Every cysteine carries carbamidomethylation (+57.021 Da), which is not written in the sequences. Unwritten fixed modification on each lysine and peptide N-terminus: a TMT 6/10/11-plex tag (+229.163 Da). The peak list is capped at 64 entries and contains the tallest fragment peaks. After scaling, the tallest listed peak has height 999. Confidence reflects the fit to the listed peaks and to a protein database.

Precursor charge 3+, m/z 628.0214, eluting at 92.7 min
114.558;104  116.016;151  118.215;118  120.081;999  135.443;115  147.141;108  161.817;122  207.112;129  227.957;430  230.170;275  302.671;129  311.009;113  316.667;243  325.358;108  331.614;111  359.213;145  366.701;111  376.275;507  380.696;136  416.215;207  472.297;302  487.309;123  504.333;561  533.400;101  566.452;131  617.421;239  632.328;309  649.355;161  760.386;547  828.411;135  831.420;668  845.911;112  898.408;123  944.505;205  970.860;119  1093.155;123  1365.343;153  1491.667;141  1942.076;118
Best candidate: ELCQALSSFLQK, probability 99%
PTMs: only the fixed ones | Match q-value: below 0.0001 | Protein: Mushroom body defect, isoform H (mud, Q8IR55) | Organism: Drosophila melanogaster | Neutral mass: 1881.042 Da
Assigned peaks:
376.275  y1
504.333  y2
617.421  y3
359.213  b1
472.297  b2
632.328  b3
760.386  b4
831.420  b5
944.505  b6
487.309  y2-NH3
120.081  Imm-F
230.170  whole tag

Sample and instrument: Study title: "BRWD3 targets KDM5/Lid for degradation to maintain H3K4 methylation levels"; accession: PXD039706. Sample from Drosophila melanogaster. Sample conditions: material: embryos; time: 18-24 h after egg laying; extract: anti-HA immunoprecipitation; mixed conditions: BRWD3-HA IP and Oregon-R control IP, 3 replicates each. Protein digestion was performed with trypsin. The fragmentation method was HCD, and the measurements were made on Orbitrap Fusion.